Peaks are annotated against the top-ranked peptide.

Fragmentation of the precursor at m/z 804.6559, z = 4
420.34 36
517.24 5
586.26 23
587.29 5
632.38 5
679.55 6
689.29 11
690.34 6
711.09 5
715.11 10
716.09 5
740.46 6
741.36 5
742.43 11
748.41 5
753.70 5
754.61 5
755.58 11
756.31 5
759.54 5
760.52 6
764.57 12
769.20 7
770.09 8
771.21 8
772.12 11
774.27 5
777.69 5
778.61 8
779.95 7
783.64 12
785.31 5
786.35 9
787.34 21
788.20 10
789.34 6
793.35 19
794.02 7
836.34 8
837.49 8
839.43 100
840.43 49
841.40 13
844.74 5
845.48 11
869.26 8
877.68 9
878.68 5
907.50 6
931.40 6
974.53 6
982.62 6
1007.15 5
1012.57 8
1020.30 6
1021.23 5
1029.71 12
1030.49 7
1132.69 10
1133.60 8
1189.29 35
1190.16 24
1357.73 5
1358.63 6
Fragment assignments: 420.34: y9^2+, 586.26: y6, 587.29: y6 M+1, 715.11: b13^2+, 742.43: y8, 756.31: b7, 764.57: y16^2+, 839.43: y9, 840.43: y9 M+1, 869.26: b8, 974.53: b18^2+, 982.62: b9, 1132.69: b21^2+, 1189.29: b22^2+, 1357.73: b12
Assignment: YGVPPELIIDFLALM[+15.9949]GDSSDNIPGVPGVGEK (fairly confident, 90%)
PTMs: oxidation on M15
Bonds covered: 11 of 30

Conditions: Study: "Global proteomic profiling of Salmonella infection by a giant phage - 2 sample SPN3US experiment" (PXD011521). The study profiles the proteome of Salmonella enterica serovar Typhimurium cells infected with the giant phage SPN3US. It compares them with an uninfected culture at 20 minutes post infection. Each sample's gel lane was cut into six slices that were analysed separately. Enzyme used for proteolysis: trypsin. Analysis was carried out on LTQ Orbitrap Velos. Fragment tolerance: 0.5 m/z.